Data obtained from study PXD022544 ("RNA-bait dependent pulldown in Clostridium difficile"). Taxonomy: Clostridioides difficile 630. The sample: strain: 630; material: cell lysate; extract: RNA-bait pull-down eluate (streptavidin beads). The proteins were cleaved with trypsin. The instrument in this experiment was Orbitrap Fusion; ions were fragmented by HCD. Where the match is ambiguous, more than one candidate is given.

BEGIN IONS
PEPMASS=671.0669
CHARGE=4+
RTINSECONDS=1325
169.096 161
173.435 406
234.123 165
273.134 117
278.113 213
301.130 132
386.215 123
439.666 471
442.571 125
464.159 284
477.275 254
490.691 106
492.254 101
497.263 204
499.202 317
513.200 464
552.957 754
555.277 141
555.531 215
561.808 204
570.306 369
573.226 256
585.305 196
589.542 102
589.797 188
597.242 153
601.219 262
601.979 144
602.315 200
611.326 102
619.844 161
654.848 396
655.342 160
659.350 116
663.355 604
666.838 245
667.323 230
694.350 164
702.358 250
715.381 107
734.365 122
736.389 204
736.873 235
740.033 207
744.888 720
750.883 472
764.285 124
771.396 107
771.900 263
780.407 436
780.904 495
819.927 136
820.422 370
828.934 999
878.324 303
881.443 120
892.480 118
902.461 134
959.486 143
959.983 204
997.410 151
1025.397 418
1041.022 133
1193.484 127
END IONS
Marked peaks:
y4	386.215
y9++	477.275
y11++	570.306
y12++	619.844
y13++	663.355
y13+++	442.571
y14++	744.888
y15++	780.407
y16++	828.934
y16+++	552.957
y17++	902.461
y17+++	601.979
y18++	959.486
y19++	1041.022
y19+++	694.350
y20+++	740.033
y20++++	555.277
y21++++	589.542
b3	464.159
b4	601.219
b5	764.285
b6	878.324
b6++	439.666
b7	1025.397
b7++	513.200
b9	1193.484
b9++	597.242
y13-NH3++	654.848
y15-H2O++	771.396
y15-NH3++	771.900
y16-H2O++	819.927
y16-NH3++	820.422
a4	573.226
internal PA	169.096
internal HY-CO	273.134
internal YN	278.113
internal HY	301.130
y20++++ isotope	555.531
y21++++ isotope	589.797
y17+++ isotope	602.315
y15++ isotope	780.904
y18++ isotope	959.983
Peptide: YM[Dioxidation]HHYNFPAYSVGEARPSRGPGR
Conf.: very likely
Could also be: none
Molecular formula: C118H169N37O34S; Error: +1.2 ppm; Bond coverage: 13 of 22; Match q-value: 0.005; Protein: Polyribonucleotide nucleotidyltransferase (pnp, Q18BI4); Species: Clostridioides difficile; Order not fixed by the main ion series: Y1-M2, G13-E14, A15-R19, G20-R23